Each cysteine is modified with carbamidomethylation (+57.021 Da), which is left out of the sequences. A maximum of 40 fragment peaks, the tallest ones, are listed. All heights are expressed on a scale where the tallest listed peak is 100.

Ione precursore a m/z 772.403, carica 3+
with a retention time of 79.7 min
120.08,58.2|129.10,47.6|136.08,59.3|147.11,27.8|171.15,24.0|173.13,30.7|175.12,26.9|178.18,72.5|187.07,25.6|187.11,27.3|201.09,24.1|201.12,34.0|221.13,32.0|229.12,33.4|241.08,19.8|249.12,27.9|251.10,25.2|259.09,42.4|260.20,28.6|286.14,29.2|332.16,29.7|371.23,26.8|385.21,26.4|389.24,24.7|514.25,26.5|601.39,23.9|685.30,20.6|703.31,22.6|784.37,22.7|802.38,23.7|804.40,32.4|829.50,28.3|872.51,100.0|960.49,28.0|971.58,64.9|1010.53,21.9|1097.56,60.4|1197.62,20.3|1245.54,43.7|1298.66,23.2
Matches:
  EGEKMQVNAEEVVVGDLVEIK (confidence 99%)
Formula: C99H167N25O36S; Theoretical neutral mass: 2314.1726 Da; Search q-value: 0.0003
Labelled peaks:
120.08,58.2 unknown|129.10,47.6 y1-H2O|136.08,59.3 unknown|147.11,27.8 y1|171.15,24.0 unknown|173.13,30.7 unknown|175.12,26.9 unknown|178.18,72.5 unknown|187.07,25.6 b2|187.11,27.3 unknown|201.09,24.1 unknown|201.12,34.0 unknown|221.13,32.0 unknown|229.12,33.4 unknown|241.08,19.8 unknown|249.12,27.9 unknown|251.10,25.2 unknown|259.09,42.4 unknown|260.20,28.6 y2|286.14,29.2 int. GDL|332.16,29.7 unknown|371.23,26.8 y3-H2O|385.21,26.4 int. VGDL|389.24,24.7 y3|514.25,26.5 unknown|601.39,23.9 y5|685.30,20.6 b6-H2O|703.31,22.6 b6|784.37,22.7 b7-H2O|802.38,23.7 b7|804.40,32.4 unknown|829.50,28.3 unknown|872.51,100.0 y8|960.49,28.0 unknown|971.58,64.9 y9|1010.53,21.9 unknown|1097.56,60.4 unknown|1197.62,20.3 unknown|1245.54,43.7 b11|1298.66,23.2 unknown

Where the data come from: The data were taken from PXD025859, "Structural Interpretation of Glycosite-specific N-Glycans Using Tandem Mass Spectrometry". Conditions of this sample: organism: Mus musculus; material: brain; treatment: sialidase. The peptides come from proteins digested with trypsin. Instrument: Orbitrap Fusion Lumos (fragmentation by HCD).